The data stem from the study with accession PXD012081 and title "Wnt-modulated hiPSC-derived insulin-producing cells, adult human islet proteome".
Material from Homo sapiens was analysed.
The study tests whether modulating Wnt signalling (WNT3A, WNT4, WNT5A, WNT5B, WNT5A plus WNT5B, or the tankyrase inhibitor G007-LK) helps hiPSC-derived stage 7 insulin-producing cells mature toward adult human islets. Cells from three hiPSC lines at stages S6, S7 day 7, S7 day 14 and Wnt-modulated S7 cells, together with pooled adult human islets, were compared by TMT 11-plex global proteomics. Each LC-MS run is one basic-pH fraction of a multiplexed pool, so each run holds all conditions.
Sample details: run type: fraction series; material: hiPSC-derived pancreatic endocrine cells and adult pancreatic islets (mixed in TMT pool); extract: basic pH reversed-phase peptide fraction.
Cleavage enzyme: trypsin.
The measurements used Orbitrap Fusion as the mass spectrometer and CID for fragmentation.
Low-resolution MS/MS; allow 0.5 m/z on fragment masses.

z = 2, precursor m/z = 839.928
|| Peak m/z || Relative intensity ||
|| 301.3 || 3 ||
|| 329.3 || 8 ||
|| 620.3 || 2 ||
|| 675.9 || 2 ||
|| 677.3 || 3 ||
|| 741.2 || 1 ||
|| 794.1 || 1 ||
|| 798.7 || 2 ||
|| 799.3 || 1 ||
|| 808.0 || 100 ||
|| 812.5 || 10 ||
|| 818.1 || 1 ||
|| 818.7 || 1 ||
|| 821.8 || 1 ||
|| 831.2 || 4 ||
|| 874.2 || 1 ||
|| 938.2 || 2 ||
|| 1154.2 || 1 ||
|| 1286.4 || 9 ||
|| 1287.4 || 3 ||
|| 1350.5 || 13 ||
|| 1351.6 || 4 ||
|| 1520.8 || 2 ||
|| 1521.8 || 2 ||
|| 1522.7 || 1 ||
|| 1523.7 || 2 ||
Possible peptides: {"[TMT6plex]-VPVSEGC[Carbamidomethyl]SQALM[Oxidation]R": "strong, 90%"}
Mods: a TMT 6/10/11-plex tag on the N-terminus, carbamidomethylation on C7 and oxidation on M12; Backbone bonds with an ion: 1 of 12; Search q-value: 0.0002; Source protein: Glypican-2 (GPC2, Q8N158); Location: 244-256; Protein's organism: Homo sapiens
Peaks accounted for:
1350.5  y12
329.3  b1 +[TMT6plex]-V
301.3  a1
1351.6  y12 13C